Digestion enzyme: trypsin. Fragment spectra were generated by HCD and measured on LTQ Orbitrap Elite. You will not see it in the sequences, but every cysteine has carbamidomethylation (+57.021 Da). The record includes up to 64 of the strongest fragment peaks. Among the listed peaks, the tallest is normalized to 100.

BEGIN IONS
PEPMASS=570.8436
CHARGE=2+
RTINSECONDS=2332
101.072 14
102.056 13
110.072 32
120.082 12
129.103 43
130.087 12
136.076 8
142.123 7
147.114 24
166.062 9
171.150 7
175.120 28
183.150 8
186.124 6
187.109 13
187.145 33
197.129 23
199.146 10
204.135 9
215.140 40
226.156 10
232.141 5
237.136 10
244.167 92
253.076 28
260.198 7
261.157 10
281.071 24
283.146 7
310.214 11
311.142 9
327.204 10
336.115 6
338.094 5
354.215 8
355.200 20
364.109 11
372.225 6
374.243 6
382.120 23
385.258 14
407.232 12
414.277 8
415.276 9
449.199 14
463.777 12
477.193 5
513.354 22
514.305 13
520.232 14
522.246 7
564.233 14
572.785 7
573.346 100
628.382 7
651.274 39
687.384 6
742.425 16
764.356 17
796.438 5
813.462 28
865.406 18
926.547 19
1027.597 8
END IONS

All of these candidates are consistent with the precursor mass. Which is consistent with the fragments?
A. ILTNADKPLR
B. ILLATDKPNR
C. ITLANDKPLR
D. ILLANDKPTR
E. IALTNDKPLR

Answer: C, ITLANDKPLR.

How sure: 0.99
Assignments: y1 175.12 | a2 187.15 | b2-H2O 197.13 | b2 215.14 | b3-H2O 310.21 | y3 385.26 | y7²⁺ 407.23 | y8²⁺ 463.78 | y4 513.35 | y9²⁺ 514.31 | y5 628.38 | y6 742.43 | y7-NH3 796.44 | y7 813.46 | y8 926.55 | y9 1027.60